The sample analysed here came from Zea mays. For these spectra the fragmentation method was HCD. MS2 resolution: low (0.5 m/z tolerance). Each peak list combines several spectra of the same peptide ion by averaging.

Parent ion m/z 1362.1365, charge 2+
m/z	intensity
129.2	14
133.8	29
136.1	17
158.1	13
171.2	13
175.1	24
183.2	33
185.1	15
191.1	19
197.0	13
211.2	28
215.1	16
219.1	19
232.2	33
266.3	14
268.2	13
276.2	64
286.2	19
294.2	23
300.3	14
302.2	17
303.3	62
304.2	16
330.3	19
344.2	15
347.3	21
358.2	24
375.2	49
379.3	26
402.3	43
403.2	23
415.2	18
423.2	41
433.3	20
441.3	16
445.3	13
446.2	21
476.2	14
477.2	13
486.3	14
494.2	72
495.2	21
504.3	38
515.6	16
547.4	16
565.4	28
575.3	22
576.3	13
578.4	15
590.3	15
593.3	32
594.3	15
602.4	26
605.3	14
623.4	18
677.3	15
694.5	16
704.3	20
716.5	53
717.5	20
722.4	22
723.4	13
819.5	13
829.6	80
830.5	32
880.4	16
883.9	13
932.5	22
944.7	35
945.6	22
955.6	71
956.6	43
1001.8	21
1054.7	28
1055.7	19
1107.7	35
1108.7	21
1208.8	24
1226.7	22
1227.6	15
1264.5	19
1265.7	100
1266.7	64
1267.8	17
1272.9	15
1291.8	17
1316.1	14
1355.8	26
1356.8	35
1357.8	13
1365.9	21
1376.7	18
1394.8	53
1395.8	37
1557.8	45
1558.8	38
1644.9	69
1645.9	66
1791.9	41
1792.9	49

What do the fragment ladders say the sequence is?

Precursor record: m/z 1362.1365 | charge 2+ | neutral mass 2722.258 Da.

y ions: C-terminus first, starting mass water plus a proton (19.018):
y1 175.1: +156.1 = R
y2 232.2: +57.1 = G
y3 303.3: +71.1 = A
y4 402.3: +99.0 = V
y6 602.4: +200.1 = perhaps A + E, or C + P, or L/I + S, or T + V (order unknown)
y7 716.5: +114.1 = N
y8 829.6: +113.1 = L/I
y9 944.7: +115.1 = D
y10 1107.7: +163.0 = Y
y11 1208.8: +101.1 = T
y12 1265.7: +56.9 = G
y13 1394.8: +129.1 = E
y14 1557.8: +163.0 = Y
y15 1644.9: +87.1 = S
y16 1791.9: +147.0 = F
Subtract the last y ion from the whole peptide (MH+): 931.4 = a gap, left open

The b series goes from the N-terminus, and its starting value is a proton (1.007):
b2 219.1: +218.1 = perhaps A + F, or A + M(+15.99), or C + D, or M + S (order unknown)
b(n) 379.3: +160.2 = perhaps C + G (order unknown)
b(n) 494.2: +114.9 = D
b(n) 593.3: +99.1 = V
b(n) 722.4: +129.1 = E
b(n) 819.5: +97.1 = P
b(n) 932.5: +113.0 = L/I

These singly charged ions give only part of the sequence: [gap 218.1][gap 160.2]DVEPLFSYEGTYDLN[gap 200.1]VAGR. Leu and Ile weigh the same, so both are written L.

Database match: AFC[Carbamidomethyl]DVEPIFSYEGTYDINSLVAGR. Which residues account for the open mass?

- AF: calculated 218.106, observed 218.1
- C[Carbamidomethyl]: calculated 160.031, observed 160.2
- SL: calculated 200.116, observed 200.1
Total: 2722.258 Da calculated, 2722.258 Da from the precursor.

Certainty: 99%
Marked peaks: 136.1 [Imm-Y]; 175.1 [y(1)]; 219.1 [b(2)]; 232.2 [y(2)]; 286.2 [y(3)-NH3]; 303.3 [y(3)]; 379.3 [b(3)]; 402.3 [y(4)]; 476.2 [b(4)-H2O]; 494.2 [b(4)]; 495.2 [b(4) iso1]; 565.4 [a(5)]; 575.3 [b(5)-H2O]; 593.3 [b(5)]; 594.3 [b(5) iso1]; 602.4 [y(6)]; 704.3 [b(6)-H2O]; 716.5 [y(7)]; 717.5 [y(7) iso1]; 722.4 [b(6)]; 723.4 [b(6) iso1]; 819.5 [b(7)]; 829.6 [y(8)]; 830.5 [y(8) iso1]; 932.5 [b(8)]; 944.7 [y(9)]; 945.6 [y(9) iso1]; 1001.8 [y(18) 2+]; 1107.7 [y(10)]; 1108.7 [y(10) iso1]; 1208.8 [y(11)]; 1265.7 [y(12)]; 1266.7 [y(12) iso1]; 1376.7 [y(13)-H2O]; 1394.8 [y(13)]; 1395.8 [y(13) iso1]; 1557.8 [y(14)]; 1558.8 [y(14) iso1]; 1644.9 [y(15)]; 1645.9 [y(15) iso1]; 1791.9 [y(16)]; 1792.9 [y(16) iso1]